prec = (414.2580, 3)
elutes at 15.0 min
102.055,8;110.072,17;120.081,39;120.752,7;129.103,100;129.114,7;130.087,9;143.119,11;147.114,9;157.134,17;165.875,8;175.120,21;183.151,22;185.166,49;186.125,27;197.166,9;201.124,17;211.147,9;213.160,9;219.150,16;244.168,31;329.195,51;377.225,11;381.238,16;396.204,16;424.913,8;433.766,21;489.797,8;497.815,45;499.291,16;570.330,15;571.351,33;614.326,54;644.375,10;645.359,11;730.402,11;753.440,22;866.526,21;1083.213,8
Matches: {"VFKLAEHLKR": "confident"}
PTMs: none
Precursor mass error: +5.6 ppm
Cleavages seen: 5 of 9
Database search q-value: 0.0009
From protein: Branched-chain-amino-acid aminotransferase (ilvE, A0A8S0WG78)
Position in protein: 43-52
Organism: Acididesulfobacillus acetoxydans
Order not shown by the fragments: A5-K9
Matched peaks:
- imm(E), 102.055
- imm(H), 110.072
- imm(F), 120.081
- imm(R), 129.114
- y1, 175.120
- a2, 219.150
- y6++, 377.225
- y9+++, 381.238
- y7++, 433.766
- y8++, 497.815
- y9++, 571.351
- y6, 753.440
- y7, 866.526

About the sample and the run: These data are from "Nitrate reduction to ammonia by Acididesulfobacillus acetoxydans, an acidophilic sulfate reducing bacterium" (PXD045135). Species: Acididesulfobacillus acetoxydans. Cleaved with trypsin. The measurements used Orbitrap Exploris 480 as the mass spectrometer and HCD for fragmentation.